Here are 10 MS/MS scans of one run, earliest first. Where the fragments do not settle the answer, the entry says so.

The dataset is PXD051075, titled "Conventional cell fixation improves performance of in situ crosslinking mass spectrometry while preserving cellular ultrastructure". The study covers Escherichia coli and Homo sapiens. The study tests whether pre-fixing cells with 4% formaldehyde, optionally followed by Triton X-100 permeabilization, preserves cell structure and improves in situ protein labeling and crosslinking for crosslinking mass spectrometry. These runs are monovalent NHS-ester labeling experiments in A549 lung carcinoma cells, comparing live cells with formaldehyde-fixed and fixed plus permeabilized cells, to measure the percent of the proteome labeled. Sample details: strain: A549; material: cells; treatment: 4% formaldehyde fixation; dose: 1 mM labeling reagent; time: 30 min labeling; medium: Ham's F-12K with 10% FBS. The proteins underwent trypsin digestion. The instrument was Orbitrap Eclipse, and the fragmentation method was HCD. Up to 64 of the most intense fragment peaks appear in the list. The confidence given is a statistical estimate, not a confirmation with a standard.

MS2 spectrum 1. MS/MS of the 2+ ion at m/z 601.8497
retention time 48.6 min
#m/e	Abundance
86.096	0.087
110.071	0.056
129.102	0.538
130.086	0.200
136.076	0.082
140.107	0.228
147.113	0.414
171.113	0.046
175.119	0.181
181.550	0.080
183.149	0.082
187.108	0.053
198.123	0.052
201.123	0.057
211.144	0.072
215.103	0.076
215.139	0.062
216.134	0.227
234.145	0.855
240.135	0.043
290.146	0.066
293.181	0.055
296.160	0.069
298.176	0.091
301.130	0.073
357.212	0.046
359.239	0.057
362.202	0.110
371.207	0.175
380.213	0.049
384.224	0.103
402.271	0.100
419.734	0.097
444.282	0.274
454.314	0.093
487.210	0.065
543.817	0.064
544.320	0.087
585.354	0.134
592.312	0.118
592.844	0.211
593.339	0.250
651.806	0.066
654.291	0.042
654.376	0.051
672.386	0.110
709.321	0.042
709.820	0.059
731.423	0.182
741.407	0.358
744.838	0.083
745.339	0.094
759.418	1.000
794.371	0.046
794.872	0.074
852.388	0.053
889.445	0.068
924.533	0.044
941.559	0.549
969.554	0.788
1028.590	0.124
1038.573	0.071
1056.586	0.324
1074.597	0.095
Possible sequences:
1. RK[Propionyl]IMSSPLSK, probability 0.90
Peak labels: 86.096 = imm(L/I), 129.102 = y1-H2O+, 130.086 = y1-NH3+, 147.113 = y1+, 183.149 = internal-PL-CO, 201.123 = internal-LS, 211.144 = internal-PL, 216.134 = y2-H2O+, 234.145 = y2+, 298.176 = internal-SPL, 371.207 = b6-H2O++, 380.213 = b6++, 419.734 = b7-H2O++, 444.282 = y4+, 454.314 = b3+, 585.354 = b4+, 592.844 = precursor-H2O++, 593.339 = precursor-NH3++, 654.376 = b5-H2O+, 672.386 = b5+, 731.423 = a6+, 741.407 = b6-H2O+, 759.418 = b6+, 941.559 = a8+, 969.554 = b8+, 1028.590 = a9+, 1038.573 = b9-H2O+, 1056.586 = b9+

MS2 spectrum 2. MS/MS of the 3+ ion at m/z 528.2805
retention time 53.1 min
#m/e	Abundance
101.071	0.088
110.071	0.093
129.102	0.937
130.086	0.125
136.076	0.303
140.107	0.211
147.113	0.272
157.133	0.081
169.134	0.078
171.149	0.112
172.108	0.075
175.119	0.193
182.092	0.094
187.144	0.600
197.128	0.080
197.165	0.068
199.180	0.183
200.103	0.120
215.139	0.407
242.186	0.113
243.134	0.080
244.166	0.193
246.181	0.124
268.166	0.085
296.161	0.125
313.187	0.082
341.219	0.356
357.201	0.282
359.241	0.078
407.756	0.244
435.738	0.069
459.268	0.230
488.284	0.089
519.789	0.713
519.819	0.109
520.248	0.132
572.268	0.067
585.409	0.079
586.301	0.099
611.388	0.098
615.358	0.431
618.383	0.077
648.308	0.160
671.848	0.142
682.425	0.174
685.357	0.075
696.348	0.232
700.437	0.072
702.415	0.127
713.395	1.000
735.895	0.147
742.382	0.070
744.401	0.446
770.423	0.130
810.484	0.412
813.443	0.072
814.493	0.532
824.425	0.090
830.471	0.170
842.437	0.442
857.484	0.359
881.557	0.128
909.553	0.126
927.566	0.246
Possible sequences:
1. VNKDDIQK[Propionyl]MNPPK, probability 0.40
Peak labels: 101.071 = imm(Q), 129.102 = y1-H2O+, 130.086 = y1-NH3+, 147.113 = y1+, 244.166 = y2+, 341.219 = y3+, 572.268 = b5+, 586.301 = y5+, 685.357 = b6+, 742.382 = y12++, 770.423 = y6+

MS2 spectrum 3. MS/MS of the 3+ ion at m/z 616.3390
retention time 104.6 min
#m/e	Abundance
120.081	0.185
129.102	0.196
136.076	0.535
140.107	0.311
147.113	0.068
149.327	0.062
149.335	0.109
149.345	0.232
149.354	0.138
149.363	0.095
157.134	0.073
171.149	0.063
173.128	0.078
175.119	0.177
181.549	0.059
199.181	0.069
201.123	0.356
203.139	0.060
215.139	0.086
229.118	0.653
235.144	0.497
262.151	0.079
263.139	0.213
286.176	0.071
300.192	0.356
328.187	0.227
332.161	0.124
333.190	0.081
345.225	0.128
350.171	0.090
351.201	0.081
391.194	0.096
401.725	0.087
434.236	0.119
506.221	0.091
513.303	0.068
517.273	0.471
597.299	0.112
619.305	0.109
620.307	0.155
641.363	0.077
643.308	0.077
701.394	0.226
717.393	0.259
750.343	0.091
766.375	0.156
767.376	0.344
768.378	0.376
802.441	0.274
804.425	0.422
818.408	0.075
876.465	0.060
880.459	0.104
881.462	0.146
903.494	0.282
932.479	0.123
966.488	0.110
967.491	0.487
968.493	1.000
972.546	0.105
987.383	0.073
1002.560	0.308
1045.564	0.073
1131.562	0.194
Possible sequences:
1. GKLDVQFSGLTK[Propionyl]GDAVR, probability 0.90
Peak labels: 120.081 = imm(F), 175.119 = y1+, 345.225 = y3+, 351.201 = y6++, 401.725 = y7++, 513.303 = b5+, 517.273 = y5+, 641.363 = b6+, 701.394 = y6+, 717.393 = y13++, 802.441 = y7+, 932.479 = b9+, 972.546 = y9+, 1045.564 = b10+

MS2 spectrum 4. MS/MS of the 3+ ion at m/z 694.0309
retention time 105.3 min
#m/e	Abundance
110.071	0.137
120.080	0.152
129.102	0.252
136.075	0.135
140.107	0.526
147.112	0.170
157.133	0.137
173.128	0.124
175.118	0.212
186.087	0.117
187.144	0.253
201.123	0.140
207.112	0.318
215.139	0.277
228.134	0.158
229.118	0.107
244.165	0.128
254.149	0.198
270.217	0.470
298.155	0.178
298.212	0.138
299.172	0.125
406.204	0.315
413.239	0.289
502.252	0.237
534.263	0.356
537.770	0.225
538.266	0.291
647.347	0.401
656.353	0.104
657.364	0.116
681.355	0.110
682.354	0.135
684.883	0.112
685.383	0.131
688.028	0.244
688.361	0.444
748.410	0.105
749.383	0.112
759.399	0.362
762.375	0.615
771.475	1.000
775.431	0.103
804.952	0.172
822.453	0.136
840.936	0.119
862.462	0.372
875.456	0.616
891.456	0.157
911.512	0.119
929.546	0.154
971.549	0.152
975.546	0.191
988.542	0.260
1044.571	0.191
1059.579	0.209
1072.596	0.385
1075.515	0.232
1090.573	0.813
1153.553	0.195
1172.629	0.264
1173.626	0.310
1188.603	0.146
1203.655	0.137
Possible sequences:
1. QGLTK[Propionyl]DAHNALLDIQSSGR, probability 0.90
Peak labels: 110.071 = imm(H), 175.118 = y1+, 186.087 = b2+, 298.212 = internal-ALL, 299.172 = b3+, 406.204 = y4+, 413.239 = internal-ALLD, 502.252 = b9-H2O++, 534.263 = y5+, 537.770 = b10-H2O++, 538.266 = b10-NH3++, 647.347 = y6+, 681.355 = b6-H2O+, 688.028 = precursor-H2O+++, 688.361 = precursor-NH3+++, 762.375 = y7+, 840.936 = y15++, 875.456 = y8+, 891.456 = y16++, 988.542 = y9+, 1059.579 = y10+, 1075.515 = b10-NH3+, 1173.626 = y11+, 1188.603 = b11-NH3+

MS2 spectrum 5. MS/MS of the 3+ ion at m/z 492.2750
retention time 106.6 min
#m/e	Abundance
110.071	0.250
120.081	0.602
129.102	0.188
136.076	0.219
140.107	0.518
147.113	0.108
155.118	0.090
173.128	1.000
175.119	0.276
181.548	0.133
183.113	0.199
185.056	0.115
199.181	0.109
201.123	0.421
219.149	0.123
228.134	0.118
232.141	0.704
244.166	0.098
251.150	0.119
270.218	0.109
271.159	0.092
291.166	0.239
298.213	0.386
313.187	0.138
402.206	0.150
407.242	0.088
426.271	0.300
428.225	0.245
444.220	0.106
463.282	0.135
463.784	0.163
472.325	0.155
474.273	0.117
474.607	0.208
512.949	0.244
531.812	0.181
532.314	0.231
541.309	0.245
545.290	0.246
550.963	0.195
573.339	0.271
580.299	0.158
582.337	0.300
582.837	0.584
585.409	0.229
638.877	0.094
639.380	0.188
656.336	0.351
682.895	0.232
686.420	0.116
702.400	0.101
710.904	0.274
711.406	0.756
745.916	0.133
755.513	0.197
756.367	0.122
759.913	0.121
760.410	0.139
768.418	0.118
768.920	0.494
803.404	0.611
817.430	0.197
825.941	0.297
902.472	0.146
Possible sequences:
1. LK[Propionyl]QFVFDLHSGK, probability 0.90
Peak labels: 110.071 = imm(H), 120.081 = imm(F), 129.102 = y1-H2O+, 147.113 = y1+, 270.218 = a2+, 271.159 = y5++, 291.166 = y3+, 298.213 = b2+, 402.206 = y7++, 426.271 = b3+, 428.225 = y4+, 541.309 = y5+, 573.339 = b4+, 580.299 = y10-H2O++, 656.336 = y6+, 803.404 = y7+, 902.472 = y8+

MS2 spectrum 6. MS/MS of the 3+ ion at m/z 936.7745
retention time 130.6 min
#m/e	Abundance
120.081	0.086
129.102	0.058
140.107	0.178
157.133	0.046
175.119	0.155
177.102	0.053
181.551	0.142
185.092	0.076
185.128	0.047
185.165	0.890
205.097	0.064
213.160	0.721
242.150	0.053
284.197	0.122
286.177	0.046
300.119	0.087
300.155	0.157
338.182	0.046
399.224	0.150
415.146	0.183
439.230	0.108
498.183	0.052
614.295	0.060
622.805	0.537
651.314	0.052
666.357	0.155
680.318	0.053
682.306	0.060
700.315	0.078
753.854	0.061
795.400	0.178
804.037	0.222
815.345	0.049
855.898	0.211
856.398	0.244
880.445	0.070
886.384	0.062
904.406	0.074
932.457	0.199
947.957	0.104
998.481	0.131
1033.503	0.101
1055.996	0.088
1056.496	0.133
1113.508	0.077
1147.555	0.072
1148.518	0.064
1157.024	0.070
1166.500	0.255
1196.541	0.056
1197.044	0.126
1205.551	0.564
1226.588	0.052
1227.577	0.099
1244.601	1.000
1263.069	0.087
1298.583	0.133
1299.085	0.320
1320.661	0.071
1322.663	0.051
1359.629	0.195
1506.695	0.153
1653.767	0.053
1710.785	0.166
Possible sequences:
1. VLADPSDDTK[Propionyl]GFFDPNTHENLTYR, probability 0.90
Peak labels: 120.081 = imm(F), 157.133 = internal-LA-CO, 175.119 = y1+, 177.102 = internal-GF-CO, 185.092 = internal-PS, 185.128 = internal-LA, 185.165 = a2+, 205.097 = internal-GF, 213.160 = b2+, 242.150 = internal-K[Propionyl]G, 284.197 = b3+, 286.177 = internal-TK[Propionyl], 300.119 = internal-DPS, 300.155 = internal-LAD, 338.182 = y2+, 399.224 = b4+, 415.146 = internal-DPSD, 439.230 = y3+, 614.295 = y10-NH3++, 622.805 = y10++, 666.357 = y5+, 680.318 = y11++, 700.315 = internal-PSDDTK[Propionyl], 753.854 = y12++, 795.400 = y6+, 855.898 = y14++, 856.398 = y14++ M+1, 932.457 = y7+, 947.957 = y15++, 998.481 = y16++, 1033.503 = y8+, 1055.996 = y17++, 1056.496 = y17++ M+1, 1113.508 = y18++, 1147.555 = y9+, 1148.518 = y19-NH3++, 1157.024 = y19++, 1196.541 = y20-H2O++, 1197.044 = y20-NH3++, 1205.551 = y20++, 1226.588 = y10-H2O+, 1227.577 = y10-NH3+, 1244.601 = y10+, 1263.069 = y21++, 1298.583 = y22++, 1299.085 = y22++ M+1, 1359.629 = y11+, 1506.695 = y12+, 1653.767 = y13+, 1710.785 = y14+

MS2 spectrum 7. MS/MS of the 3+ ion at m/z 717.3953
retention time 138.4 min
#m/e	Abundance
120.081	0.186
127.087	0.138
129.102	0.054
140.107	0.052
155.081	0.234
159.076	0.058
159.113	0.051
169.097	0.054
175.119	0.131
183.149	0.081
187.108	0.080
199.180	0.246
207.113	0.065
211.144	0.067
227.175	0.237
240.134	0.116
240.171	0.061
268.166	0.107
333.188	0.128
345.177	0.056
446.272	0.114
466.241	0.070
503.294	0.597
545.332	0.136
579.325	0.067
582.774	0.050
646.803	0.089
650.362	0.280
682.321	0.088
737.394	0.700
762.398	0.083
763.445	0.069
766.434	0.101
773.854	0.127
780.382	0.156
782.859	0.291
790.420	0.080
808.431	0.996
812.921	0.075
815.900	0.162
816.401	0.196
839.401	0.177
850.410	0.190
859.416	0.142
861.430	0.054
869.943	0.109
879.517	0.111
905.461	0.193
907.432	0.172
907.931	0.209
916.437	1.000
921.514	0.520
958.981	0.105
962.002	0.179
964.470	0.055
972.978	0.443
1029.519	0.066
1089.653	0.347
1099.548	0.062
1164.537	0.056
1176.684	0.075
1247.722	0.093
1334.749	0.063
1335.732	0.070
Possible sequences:
1. ILIANTGMDTDKIK[Propionyl]IFGSR picked at isotope +1, probability 0.70
Peak labels: 120.081 = imm(F), 175.119 = y1+, 199.180 = a2+, 227.175 = b2+, 466.241 = y4+, 579.325 = y5+, 762.398 = y13++, 763.445 = y6+, 812.921 = y14++, 861.430 = y15-NH3++, 869.943 = y15++, 905.461 = y16++, 962.002 = y17++, 1335.732 = y11+

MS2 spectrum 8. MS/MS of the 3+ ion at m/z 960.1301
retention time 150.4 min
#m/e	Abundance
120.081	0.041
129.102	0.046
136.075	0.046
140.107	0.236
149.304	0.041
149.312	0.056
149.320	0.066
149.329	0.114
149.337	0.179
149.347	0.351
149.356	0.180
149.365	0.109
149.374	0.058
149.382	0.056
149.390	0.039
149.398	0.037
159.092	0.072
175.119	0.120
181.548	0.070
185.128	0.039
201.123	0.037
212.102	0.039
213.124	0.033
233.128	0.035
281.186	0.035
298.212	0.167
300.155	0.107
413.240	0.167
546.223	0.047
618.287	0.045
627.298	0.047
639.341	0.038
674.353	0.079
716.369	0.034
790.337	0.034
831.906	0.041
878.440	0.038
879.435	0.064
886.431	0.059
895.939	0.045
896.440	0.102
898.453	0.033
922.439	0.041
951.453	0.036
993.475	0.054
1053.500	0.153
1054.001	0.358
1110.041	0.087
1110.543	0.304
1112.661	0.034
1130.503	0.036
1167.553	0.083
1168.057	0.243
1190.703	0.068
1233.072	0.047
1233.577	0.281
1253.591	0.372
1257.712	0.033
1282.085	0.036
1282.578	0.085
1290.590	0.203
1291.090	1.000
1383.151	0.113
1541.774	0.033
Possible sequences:
1. IK[Propionyl]DMDLWEQQEEERITTMQLER picked at isotope +1, probability 0.40
Peak labels: 159.092 = imm(W), 175.119 = y1+, 281.186 = b2-NH3+, 298.212 = b2+, 413.240 = b3+, 831.906 = y13++, 878.440 = y7+, 895.939 = y14++, 896.440 = y14++ M+1, 951.453 = y15-H2O++, 1053.500 = y16++, 1054.001 = y16++ M+1, 1110.041 = y17++, 1110.543 = y17++ M+1, 1167.553 = y18++, 1168.057 = y18++ M+1, 1233.072 = y19++, 1233.577 = y19++ M+1, 1282.085 = y20-NH3++, 1282.578 = y20-NH3++ M+1, 1290.590 = y20++, 1291.090 = y20++ M+1

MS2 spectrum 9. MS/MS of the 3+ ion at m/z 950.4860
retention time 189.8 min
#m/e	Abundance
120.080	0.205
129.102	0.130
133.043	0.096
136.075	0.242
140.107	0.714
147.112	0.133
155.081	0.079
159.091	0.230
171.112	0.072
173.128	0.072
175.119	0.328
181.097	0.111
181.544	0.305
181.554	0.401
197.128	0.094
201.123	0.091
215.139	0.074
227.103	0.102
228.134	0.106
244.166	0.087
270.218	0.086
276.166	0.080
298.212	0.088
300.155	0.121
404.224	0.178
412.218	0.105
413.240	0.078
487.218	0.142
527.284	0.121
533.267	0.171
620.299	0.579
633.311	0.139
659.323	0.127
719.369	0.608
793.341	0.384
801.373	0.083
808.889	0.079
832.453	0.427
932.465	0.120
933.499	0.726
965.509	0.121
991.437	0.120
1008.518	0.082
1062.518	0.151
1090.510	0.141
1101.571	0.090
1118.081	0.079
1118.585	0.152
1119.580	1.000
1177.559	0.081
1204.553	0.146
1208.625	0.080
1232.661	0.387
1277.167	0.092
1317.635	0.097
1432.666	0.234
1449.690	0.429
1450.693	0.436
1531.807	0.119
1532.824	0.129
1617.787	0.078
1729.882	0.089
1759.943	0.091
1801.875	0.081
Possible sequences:
1. RNQSFC[Carbamidomethyl]PTVNLDK[Propionyl]LWTLVSEQTR picked at isotope +1, probability 0.90
Peak labels: 120.080 = imm(F), 133.043 = imm(C(cam)), 159.091 = imm(W), 173.128 = internal-TV-CO, 175.119 = y1+, 197.128 = internal-TL-H2O, 201.123 = internal-TV, 215.139 = internal-TL, 228.134 = internal-NL, 270.218 = internal-K[Propionyl]L-CO, 276.166 = y2+, 298.212 = internal-K[Propionyl]L, 300.155 = internal-DK[Propionyl], 404.224 = y3+, 412.218 = internal-PTVN, 413.240 = internal-LDK[Propionyl], 487.218 = b8-H2O++, 527.284 = internal-NLDK[Propionyl], 533.267 = y4+, 620.299 = y5+, 633.311 = b5+, 659.323 = b11++, 719.369 = y6+, 793.341 = b6+, 808.889 = b13++, 832.453 = y7+, 933.499 = y8+, 991.437 = b8+, 1062.518 = a9+, 1090.510 = b9+, 1101.571 = y9-H2O+, 1119.580 = y9+, 1204.553 = b10+, 1232.661 = y10+, 1317.635 = b11+, 1432.666 = b12+, 1531.807 = y12+, 1532.824 = y12+ M+1, 1729.882 = b14+

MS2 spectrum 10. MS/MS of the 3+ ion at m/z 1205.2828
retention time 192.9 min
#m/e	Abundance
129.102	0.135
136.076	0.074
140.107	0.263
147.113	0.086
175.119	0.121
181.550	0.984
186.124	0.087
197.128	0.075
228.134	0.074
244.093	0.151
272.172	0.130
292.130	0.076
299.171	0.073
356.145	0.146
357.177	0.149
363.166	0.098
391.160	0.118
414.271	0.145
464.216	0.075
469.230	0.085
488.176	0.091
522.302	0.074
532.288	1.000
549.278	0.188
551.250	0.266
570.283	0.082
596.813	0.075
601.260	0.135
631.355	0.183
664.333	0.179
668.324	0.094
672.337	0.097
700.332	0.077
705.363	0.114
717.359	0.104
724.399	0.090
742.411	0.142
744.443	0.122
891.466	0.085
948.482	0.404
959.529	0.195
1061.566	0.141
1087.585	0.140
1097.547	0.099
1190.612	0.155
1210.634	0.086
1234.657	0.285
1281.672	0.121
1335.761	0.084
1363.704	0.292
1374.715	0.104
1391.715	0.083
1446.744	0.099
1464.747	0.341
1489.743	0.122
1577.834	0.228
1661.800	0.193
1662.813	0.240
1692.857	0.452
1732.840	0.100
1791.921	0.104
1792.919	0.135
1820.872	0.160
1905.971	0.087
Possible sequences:
1. QSKPVTTPEEIAQVATISAN[Deamidated]GDK[Propionyl]EIGNIISDAMK picked at isotope +1, probability 0.40
Peak labels: 129.102 = y1-H2O+, 147.113 = y1+, 244.093 = internal-AN[Deamidated]G, 299.171 = internal-AQV, 356.145 = internal-PEE, 357.177 = internal-GDK[Propionyl], 464.216 = y4+, 469.230 = internal-PEEI, 522.302 = b5-H2O+, 549.278 = b10++, 551.250 = y5+, 596.813 = b11-H2O++, 664.333 = y6+, 668.324 = internal-PEEIAQ, 705.363 = b13++, 724.399 = b7-H2O+, 742.411 = b7+, 891.466 = y8+, 948.482 = y9+, 1061.566 = y10+, 1097.547 = b10+, 1190.612 = y11+, 1210.634 = b11+, 1281.672 = b12+, 1374.715 = y12+, 1391.715 = b13-H2O+, 1489.743 = y13+, 1661.800 = y15+, 1662.813 = y15+ M+1, 1732.840 = y16+